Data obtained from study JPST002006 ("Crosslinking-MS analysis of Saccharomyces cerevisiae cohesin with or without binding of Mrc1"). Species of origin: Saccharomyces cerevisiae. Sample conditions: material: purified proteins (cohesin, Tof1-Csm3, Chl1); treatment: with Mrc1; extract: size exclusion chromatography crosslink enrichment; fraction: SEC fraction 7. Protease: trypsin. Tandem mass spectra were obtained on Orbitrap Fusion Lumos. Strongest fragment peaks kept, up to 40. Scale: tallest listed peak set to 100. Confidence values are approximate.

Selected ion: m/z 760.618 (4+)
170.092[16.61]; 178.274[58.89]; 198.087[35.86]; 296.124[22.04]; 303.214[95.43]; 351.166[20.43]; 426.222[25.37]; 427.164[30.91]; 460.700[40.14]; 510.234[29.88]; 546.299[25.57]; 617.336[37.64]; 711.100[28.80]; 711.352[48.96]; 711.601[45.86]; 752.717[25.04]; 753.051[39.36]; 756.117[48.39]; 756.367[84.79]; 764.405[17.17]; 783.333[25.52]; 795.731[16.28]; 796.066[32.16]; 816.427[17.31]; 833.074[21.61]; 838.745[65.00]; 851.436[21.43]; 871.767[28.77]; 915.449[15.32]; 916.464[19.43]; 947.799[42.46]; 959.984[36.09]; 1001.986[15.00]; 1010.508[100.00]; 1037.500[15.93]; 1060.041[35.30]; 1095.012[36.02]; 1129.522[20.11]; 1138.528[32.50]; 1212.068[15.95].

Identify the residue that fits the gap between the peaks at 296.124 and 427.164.
Spacing 131.040 -> methionine (M), residue mass 131.040.

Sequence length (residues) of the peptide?
Length: 27 residues.

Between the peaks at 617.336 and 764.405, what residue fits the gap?
The gap is 147.069, which matches phenylalanine (F), residue mass 147.068.

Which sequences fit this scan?
(pyro)-QSPMVEEHVTSAEERPIVADSFAQDKR
P(correct): 99%

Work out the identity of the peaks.
296.124 [b3], 303.214 [y2], 426.222 [y7^2], 427.164 [b4], 546.299 [y4], 617.336 [y5], 711.100 [y25^4], 711.352 [y25^4 13C], 711.601 [y25^4 13C2], 752.717 [y20^3], 753.051 [y20^3 13C], 756.117 [prec-H2O^4], 756.367 [prec-NH3^4], 764.405 [y6], 795.731 [y21^3], 796.066 [y21^3 13C], 816.427 [y14^2], 838.745 [y22^3], 851.436 [y7], 871.767 [y23^3], 915.449 [y24^3], 916.464 [y16^2], 947.799 [y25^3], 959.984 [y17^2], 1001.986 [b18^2], 1010.508 [y18^2], 1037.500 [y9], 1060.041 [y19^2], 1095.012 [b20^2], 1129.522 [b21-H2O^2], 1138.528 [b21^2], 1212.068 [b22^2]